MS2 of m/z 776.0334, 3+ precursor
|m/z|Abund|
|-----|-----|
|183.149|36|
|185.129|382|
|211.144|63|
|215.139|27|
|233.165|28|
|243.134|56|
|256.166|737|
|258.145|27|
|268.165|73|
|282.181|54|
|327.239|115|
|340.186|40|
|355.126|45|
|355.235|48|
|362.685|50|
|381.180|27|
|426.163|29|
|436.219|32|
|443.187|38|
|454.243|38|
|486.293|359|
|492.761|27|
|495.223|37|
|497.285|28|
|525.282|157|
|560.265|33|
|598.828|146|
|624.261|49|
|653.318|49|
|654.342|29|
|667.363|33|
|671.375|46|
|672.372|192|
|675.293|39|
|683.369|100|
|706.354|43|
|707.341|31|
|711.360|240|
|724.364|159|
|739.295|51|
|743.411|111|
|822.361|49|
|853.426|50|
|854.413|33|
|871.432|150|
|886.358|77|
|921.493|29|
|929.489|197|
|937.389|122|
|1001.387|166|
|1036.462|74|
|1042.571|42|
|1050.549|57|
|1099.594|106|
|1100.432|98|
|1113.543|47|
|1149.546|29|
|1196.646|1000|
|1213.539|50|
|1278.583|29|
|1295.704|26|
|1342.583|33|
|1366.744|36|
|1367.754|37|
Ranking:
- QGDAAPIAFIELVDFDENM[+15.9949]SK | 0.99
Modifications: oxidation on M19
Error: -2.2 ppm
Explained intensity: 24%
Bonds covered: 12 of 20
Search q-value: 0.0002
Order taken from the database: Q1-A5, P6-I7, L12-V13, M19-K21
Peaks accounted for:
y3: 381.180
y4: 495.223
y5: 624.261
y6: 739.295
y7: 886.358
y8: 1001.387
y10: 1213.539
y11: 1342.583
b5: 443.187
b7: 653.318
b8: 724.364
b9: 871.432
b11: 1113.543
y5-CH4SO: 560.265
y6-CH4SO: 675.293
y7-CH4SO: 822.361
y8-CH4SO: 937.389
y9-CH4SO: 1036.462
y10-CH4SO: 1149.546
y11-CH4SO: 1278.583
b4-NH3: 355.126
b5-NH3: 426.163
b8-H2O: 706.354
b8-NH3: 707.341
b9-H2O: 853.426
b9-NH3: 854.413

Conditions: Source species: Segatella baroniae B14. The sample: strain: B14; material: cells; medium: M2-B. Digestion enzyme: trypsin. Acquisition details: instrument Q Exactive HF, fragmentation HCD.